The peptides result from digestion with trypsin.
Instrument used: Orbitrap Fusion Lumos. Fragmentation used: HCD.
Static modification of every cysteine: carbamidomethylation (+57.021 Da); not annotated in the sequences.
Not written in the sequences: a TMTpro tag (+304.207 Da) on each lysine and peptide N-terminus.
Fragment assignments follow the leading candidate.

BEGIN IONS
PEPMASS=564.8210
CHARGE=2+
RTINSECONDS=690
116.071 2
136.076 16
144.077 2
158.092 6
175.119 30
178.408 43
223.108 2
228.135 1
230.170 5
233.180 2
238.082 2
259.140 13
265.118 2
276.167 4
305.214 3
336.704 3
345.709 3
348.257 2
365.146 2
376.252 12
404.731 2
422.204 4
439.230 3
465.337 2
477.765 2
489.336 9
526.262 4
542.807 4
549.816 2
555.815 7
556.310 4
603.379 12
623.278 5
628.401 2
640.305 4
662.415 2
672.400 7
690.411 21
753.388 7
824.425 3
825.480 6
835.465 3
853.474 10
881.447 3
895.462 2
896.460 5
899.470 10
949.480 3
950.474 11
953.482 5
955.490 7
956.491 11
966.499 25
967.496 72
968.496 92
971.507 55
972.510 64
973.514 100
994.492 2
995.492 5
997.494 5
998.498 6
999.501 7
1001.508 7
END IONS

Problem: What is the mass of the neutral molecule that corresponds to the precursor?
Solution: With 1.00728 as the proton mass, (m/z − 1.00728) × 2 = 1127.627 Da.

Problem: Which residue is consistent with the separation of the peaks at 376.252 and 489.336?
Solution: gap=113.084; residue=leucine or isoleucine (L/I); residue mass=113.084

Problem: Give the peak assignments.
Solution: 175.119 y1, 276.167 y2, 439.230 y3, 526.262 y4, 640.305 y5, 753.388 y6, 376.252 b1, 489.336 b2, 603.379 b3, 690.411 b4, 853.474 b5, 158.092 y1-17, 259.140 y2-17, 422.204 y3-17, 623.278 y5-17, 672.400 b4-18, 835.465 b5-18, 348.257 a1, 662.415 a4, 825.480 a5, 555.815 p-18(2+), 556.310 p-17(2+), 365.146 int NSY, 136.076 Y immonium, 305.214 cleaved tag

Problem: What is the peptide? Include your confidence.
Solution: AINSYTR
Est. probability: 0.99

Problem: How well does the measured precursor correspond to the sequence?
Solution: The calculated value is m/z 564.8203, and the resulting error is +1.3 ppm.

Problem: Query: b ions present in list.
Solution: b1, b2, b3, b4 and b5.

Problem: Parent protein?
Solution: Acetyl-CoA acetyltransferase, mitochondrial (ACAT1, P24752), residues 215 to 221.

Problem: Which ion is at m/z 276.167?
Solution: The ion y2 accounts for m/z 276.167: the last 2 residues (TR), charge 1+.